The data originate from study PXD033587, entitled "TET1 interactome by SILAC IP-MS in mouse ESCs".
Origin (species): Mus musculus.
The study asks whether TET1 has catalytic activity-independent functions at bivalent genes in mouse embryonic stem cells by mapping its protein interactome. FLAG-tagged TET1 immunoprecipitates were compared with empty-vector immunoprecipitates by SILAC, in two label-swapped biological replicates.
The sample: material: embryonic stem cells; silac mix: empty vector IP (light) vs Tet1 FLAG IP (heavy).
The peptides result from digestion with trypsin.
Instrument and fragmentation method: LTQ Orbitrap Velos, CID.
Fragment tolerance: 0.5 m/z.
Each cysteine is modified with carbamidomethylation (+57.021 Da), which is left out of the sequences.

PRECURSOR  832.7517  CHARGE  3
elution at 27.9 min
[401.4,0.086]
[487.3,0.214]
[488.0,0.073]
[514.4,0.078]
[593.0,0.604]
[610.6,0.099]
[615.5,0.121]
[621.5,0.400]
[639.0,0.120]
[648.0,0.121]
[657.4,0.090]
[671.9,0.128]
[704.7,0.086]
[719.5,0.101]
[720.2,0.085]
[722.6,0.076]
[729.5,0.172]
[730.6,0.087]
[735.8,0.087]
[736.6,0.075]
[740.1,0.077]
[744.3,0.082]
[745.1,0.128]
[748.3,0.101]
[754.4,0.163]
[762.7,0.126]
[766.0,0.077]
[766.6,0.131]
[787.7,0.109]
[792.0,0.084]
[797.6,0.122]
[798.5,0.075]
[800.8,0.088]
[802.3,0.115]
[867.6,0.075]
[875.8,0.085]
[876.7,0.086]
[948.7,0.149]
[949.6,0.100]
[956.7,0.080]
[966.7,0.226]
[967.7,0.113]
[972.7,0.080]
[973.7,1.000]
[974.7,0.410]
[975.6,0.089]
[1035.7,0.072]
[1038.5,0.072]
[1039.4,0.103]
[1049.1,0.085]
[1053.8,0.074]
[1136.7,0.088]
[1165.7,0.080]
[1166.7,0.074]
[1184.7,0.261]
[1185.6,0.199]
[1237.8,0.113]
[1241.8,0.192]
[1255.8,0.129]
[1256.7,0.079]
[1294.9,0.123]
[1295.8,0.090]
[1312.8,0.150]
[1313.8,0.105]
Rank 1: EYQPHVIVSTTGPNPFNTLTDR[Label:13C(6)15N(4)], 0.99
Mods: a heavy SILAC label on R22; Monoisotopic mass: 2495.2320 Da; Precursor mass error: +0.5 ppm; Share of listed intensity explained: 64%; Bonds covered: 13 of 21; From protein: Alpha-adducin (Add1, Q9QYC0); Neutral mass: 2495.233 Da; Residues whose order the peaks leave open: E1-Y2, Q3-I7, P13-N14, T20-R22
Annotated peaks: y3 401.4, y4 514.4, y10++ 593.0, y5 615.5, y11++ 621.5, b12-H2O++ 648.0, y12++ 671.9, y13++ 722.6, y6 729.5, y6 isotope 730.6, y20+++ 735.8, b14++ 762.7, y14++ 766.0, b7 867.6, y7 876.7, b8-H2O 948.7, y8-NH3 956.7, b8 966.7, b8 isotope 967.7, y8 973.7, y8 isotope 974.7, b9-H2O 1035.7, b9 1053.8, b10-H2O 1136.7, y10 1184.7, y10 isotope 1185.6, b11-H2O 1237.8, y11 1241.8, b11 1255.8, b11 isotope 1256.7, b12 1312.8, b12 isotope 1313.8